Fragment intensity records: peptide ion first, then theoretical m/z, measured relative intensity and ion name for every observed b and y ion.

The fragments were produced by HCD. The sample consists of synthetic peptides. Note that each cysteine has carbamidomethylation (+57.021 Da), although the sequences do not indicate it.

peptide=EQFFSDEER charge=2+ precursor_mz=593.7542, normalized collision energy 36
175.119	26	y1
258.108	25	b2
304.162	32	y2
391.669	1	y6^2
405.177	3	b3
433.204	40	y3
548.231	21	y4
635.263	100	y5
782.332	72	y6
929.400	72	y7
1057.458	1	y8

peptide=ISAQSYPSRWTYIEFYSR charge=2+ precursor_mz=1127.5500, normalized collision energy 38
175.119	95	y1
201.123	37	b2
262.151	21	y2
272.160	4	b3
400.219	16	b4
425.214	25	y3
487.251	17	b5
572.283	100	y4
639.317	3	b11^2
650.314	8	b6
701.325	31	y5
710.854	3	y10^2
720.849	2	b12^2
802.896	16	y12^2
814.409	17	y6
884.428	13	y13^2
977.473	23	y7
990.500	17	b9
1027.492	3	y16^2
1078.520	24	y8
1264.600	29	y9
1277.627	8	b11
1440.691	8	b12
1553.775	3	b13
1682.817	10	b14

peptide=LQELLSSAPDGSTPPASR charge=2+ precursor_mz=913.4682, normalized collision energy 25
175.119	5	y1
242.150	20	b2
371.193	28	b3
430.241	6	y4
484.277	25	b4
527.294	35	y5
597.361	11	b5
628.341	4	y6
684.393	7	b6
772.395	11	y8
842.462	10	b8
887.422	4	y9
984.474	100	y10
1055.512	22	y11
1142.544	21	y12
1229.576	43	y13
1342.660	15	y14

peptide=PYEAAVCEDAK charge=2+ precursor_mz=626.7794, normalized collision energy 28
147.113	7	y1
218.150	21	y2
261.123	65	b2
390.166	50	b3
461.203	26	b4
462.219	6	y4
532.240	20	b5
622.250	29	y5
631.309	16	b6
721.319	32	y6
792.356	49	y7
863.393	70	y8
992.435	100	y9
1035.409	14	b9
1155.499	41	y10

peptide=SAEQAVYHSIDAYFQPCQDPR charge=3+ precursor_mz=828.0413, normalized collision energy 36
159.076	7	b2
175.119	10	y1
272.172	100	y2
288.119	2	b3
387.199	1	y3
416.178	2	b4
487.215	4	b5
487.222	4	b9^2
515.257	1	y4
524.237	3	y8^2
586.283	3	b6
601.278	2	b11^2
675.288	3	y5
749.346	2	b7
772.341	36	y6
886.405	4	b8
900.399	5	y7
973.437	3	b9
1047.468	5	y8
1048.463	1	b18^2
1086.521	1	b10
1201.548	6	b11
1210.531	1	y9
1272.585	9	b12
1281.568	1	y10
1396.595	1	y11
1435.649	3	b13
1596.711	1	y13

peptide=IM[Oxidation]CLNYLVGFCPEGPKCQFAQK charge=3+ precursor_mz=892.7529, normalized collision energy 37
147.113	44	y1
261.127	100	b2
275.171	17	y2
311.171	14	y5^2
346.208	27	y3
421.157	75	b3
493.277	17	y4
532.271	16	y9^2
645.319	24	y11^2
648.284	15	b5
781.366	36	y6
827.379	15	y14^2
876.913	13	y15^2
1006.514	41	y8
1063.535	57	y9
1192.578	12	y10
1289.631	95	y11
1653.751	21	y14

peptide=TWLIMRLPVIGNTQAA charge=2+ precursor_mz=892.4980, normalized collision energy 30
161.092	10	y2
288.134	81	b2
289.151	16	y3
401.218	38	b3
640.881	9	b11^2
674.347	20	y7
748.426	23	b13^2
801.444	43	b6
847.974	15	b15^2
870.468	34	y9
914.528	67	b7
1110.649	77	b9
1139.653	14	y11
1223.733	100	b10
1270.694	19	y12
1280.755	23	b11
1383.778	22	y13
1394.798	20	b12
1496.862	16	y14

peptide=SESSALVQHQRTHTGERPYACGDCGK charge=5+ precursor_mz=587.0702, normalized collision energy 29
147.113	4	y1
204.134	3	y2
217.082	100	b2
304.114	6	b3
364.165	22	y3
490.875	2	y13^3
534.259	3	b10^2
536.561	2	y14^3
575.267	3	b6
622.277	7	y16^3
664.964	17	y17^3
685.285	7	y12^2
710.650	28	y18^3
735.809	9	y13^2
753.336	47	y19^3
786.359	42	y20^3
818.384	3	b22^3
824.054	18	y21^3
847.733	19	y22^3